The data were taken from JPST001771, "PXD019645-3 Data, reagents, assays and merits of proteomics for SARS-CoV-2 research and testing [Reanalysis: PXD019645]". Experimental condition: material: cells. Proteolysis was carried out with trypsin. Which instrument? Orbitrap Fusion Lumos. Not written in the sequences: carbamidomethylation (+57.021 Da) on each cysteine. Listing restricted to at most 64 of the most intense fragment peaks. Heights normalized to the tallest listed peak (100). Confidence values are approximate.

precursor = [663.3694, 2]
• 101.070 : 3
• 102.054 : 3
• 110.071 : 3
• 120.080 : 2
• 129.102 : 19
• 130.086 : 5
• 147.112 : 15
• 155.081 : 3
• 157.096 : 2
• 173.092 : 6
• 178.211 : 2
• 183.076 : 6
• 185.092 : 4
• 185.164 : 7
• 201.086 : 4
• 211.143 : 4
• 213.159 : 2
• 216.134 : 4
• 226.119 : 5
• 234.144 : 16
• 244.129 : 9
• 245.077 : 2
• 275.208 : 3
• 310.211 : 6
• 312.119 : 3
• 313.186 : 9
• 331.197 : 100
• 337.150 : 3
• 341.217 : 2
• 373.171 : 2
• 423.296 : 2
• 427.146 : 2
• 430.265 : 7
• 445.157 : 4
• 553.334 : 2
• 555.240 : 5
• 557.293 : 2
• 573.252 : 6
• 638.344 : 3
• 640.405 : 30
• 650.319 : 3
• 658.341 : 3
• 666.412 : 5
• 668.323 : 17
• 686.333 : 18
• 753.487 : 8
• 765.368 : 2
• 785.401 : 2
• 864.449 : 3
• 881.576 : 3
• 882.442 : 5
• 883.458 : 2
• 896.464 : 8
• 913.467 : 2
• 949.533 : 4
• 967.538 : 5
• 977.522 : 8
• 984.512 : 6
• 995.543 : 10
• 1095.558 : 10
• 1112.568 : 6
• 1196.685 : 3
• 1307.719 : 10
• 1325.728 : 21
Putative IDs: {"EAEDKIPLVPSK": "99%"}
Mods: none
Calculated monoisotopic mass: 1324.7238 Da
Error: +0.3 ppm
Observed mass: 1324.724 Da
Peak assignments: a1 102.054; y1-H2O 129.102; y1-NH3 130.086; y1 147.112; PS-CO internal 157.096; a2 173.092; b2-H2O 183.076; PS internal 185.092; LV-CO internal 185.164; b2 201.086; IP internal 211.143; LV internal 213.159; y2-H2O 216.134; y2 234.144; DK internal 244.129; ED internal 245.077; PLV internal 310.211; b3-H2O 312.119; y3-H2O 313.186; y3 331.197; EDK internal 373.171; IPLV internal 423.296; b4-H2O 427.146; y4 430.265; b4 445.157; b5-H2O 555.240; b5 573.252; y6 640.405; a6 658.341; b6-H2O 668.323; b6 686.333; y7 753.487; b7-H2O 765.368; y8 881.576; b8 896.464; a9 967.538; b9-H2O 977.522; b9 995.543; y11 1196.685; parent 1325.728